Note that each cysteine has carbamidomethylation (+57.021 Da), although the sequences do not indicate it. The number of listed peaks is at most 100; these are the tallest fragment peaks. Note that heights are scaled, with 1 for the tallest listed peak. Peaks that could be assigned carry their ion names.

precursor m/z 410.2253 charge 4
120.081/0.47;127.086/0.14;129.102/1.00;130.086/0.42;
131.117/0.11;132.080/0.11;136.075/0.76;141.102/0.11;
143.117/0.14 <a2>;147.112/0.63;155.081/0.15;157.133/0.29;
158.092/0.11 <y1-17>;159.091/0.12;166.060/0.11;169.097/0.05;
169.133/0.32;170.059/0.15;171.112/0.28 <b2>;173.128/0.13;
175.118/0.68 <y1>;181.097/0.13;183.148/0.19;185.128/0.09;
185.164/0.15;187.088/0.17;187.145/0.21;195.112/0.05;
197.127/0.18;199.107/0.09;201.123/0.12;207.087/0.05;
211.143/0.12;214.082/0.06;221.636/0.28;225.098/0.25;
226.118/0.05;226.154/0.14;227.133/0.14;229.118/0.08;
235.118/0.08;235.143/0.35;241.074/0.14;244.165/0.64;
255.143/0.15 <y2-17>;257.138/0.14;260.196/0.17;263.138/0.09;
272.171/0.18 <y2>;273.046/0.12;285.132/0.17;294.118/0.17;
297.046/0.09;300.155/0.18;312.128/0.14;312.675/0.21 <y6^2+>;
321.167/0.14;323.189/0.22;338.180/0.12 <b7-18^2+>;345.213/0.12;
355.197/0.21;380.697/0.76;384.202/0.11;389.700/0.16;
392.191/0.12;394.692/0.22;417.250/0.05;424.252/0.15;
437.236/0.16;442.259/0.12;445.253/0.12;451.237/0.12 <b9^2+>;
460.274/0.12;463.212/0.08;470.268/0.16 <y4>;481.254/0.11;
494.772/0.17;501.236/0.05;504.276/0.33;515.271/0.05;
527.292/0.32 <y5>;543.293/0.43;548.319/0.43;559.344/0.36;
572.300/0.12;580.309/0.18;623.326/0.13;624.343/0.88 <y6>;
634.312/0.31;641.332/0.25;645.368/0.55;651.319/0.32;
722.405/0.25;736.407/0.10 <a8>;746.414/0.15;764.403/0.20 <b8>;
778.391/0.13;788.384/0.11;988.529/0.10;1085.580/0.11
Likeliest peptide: LGDRPPGAHLPGPTPR
Estimated confidence: 99%
Mass error: -4.7 ppm
Explained intensity: 17%
Cleavages seen: 8 of 15
Protein: Treslin (Ticrr, Q8BQ33)
Residues: 84-99
Protein's organism: Mus musculus

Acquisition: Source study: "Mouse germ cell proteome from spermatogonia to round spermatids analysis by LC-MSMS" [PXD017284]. The sample was taken from Mus musculus. Proteolysis: trypsin. MS instrument: Q Exactive HF | fragmentation: HCD.